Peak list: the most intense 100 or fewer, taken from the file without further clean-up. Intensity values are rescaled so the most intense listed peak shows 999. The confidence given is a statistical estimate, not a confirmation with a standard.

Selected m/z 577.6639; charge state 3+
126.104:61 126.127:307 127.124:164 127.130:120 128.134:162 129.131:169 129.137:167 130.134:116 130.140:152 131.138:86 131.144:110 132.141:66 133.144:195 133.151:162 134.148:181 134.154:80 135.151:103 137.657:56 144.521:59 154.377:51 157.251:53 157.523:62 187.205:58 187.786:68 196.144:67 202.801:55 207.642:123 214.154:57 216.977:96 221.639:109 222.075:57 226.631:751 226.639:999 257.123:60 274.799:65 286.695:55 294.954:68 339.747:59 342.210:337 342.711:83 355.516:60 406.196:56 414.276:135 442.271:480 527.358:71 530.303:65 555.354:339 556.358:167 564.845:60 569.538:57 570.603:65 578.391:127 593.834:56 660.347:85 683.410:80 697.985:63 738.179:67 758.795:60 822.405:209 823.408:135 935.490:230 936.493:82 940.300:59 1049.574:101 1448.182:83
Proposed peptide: [TMTpro]-HLQIIYEINQR (0.99)
PTMs: a TMTpro tag on the N-terminus | Chemical formula: C72[13C]7H128N20[15N]2O21 | Calculated mass: 1729.9800 Da | Precursor error: -5.8 ppm | Share of listed intensity explained: 56% | Residues whose order the peaks leave open: Y6-E7, I8-R11
Peak labels:
  530.303 y4
  822.405 y6
  935.490 y7
  442.271 b1
  221.639 b1^2+
  555.354 b2
  683.410 b3
  342.210 b3^2+
  414.276 a1
  527.358 a2
  406.196 int. IYE
  126.127 tag reporter
  127.124 tag reporter
  127.130 tag reporter
  128.134 tag reporter
  129.131 tag reporter
  129.137 tag reporter
  130.134 tag reporter
  130.140 tag reporter
  131.138 tag reporter
  131.144 tag reporter
  132.141 tag reporter
  133.144 tag reporter
  133.151 tag reporter
  134.148 tag reporter
  134.154 tag reporter
  135.151 tag reporter
  342.711 b3^2+ isotope
  556.358 b2 isotope
  823.408 y6 isotope
  936.493 y7 isotope

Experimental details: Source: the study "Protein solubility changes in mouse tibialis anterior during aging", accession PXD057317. Organism: Mus musculus. Tissue fractions run on short SDS gels, in-gel trypsin digestion, 18-plex TMT labelling, pooled, basic pH reverse-phase HPLC fractionation, nano C18 LC-MS/MS (90 min) on Orbitrap Exploris 480, data-dependent HCD. Sample conditions: material: tibialis anterior muscle; fraction: 54. Enzymatic digestion was performed using trypsin. How were the spectra acquired? On Orbitrap Exploris 480, using HCD.